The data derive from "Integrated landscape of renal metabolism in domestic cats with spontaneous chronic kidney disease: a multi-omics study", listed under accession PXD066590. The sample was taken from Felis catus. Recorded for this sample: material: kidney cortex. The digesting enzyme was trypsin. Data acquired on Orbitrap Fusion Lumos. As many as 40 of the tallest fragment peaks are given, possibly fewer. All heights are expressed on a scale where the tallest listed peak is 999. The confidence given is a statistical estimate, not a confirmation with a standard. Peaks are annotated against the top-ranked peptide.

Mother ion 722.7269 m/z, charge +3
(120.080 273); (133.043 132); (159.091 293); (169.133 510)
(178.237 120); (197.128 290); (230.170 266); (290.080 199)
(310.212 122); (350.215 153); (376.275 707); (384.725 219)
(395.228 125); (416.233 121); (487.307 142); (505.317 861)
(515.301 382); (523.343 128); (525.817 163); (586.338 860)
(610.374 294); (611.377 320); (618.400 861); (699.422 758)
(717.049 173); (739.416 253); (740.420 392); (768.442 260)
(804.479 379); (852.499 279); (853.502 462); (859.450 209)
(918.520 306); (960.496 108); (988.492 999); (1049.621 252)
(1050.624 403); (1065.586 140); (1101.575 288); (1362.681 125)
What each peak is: y1 (376.275), y2 (505.317), y3 (618.400), y4 (804.479), y5 (918.520), y6 (1065.586), b2 (416.233), b3 (515.301), b4 (586.338), b5 (699.422), b6 (859.450), b7 (988.492), b8 (1101.575), b10 (1362.681), a3 (487.307), a7 (960.496), parent-17(3+) (717.049), internal C(cam)E (290.080), F immonium (120.080), C(cam) immonium (133.043), W immonium (159.091), cleaved tag (230.170)
Candidate sequences:
* (tmt)-DAVALC(cam)ELFNWLEK(tmt) - secure
PTMs: a TMT 6/10/11-plex tag on the N-terminus, carbamidomethylation on C6 and a TMT 6/10/11-plex tag on K14
Precursor error: -0.4 ppm
Bond coverage: 12 of 13
Species: Felis catus